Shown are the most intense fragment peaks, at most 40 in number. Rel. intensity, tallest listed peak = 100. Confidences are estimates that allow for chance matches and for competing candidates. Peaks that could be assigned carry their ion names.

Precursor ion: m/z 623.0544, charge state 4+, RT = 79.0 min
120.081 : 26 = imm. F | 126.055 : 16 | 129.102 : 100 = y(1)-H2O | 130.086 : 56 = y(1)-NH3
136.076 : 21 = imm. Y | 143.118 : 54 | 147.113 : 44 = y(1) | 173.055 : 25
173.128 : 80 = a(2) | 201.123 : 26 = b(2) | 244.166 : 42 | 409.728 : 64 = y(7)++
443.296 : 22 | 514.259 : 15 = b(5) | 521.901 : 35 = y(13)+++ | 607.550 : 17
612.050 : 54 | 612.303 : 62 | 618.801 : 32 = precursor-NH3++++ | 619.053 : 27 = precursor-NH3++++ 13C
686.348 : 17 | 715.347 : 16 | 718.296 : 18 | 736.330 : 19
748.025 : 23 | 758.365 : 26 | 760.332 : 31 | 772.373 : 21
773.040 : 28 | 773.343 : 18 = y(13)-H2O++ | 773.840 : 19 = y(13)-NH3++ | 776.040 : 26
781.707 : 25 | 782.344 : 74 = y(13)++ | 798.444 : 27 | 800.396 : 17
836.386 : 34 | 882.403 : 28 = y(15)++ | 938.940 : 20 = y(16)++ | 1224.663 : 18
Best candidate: TVQNAVITVPAYFNDSQRQATK + a calcium ion in place of two protons (+37.947 Da) (site open)
Estimated probability: 40%
Not ruled out: something unlisted, 60%
Neutral mass: 2488.188 Da

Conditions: Sample origin: Trichoplusia ni. Conditions of this sample: strain: High Five cells; material: purified recombinant human UBR4/KCMF1/CALM1 complex with copurified insect proteins; extract: HisTrap affinity and size-exclusion purification. Protein digestion was performed with trypsin. The instrument was Orbitrap Exploris 480, and the fragmentation method was HCD.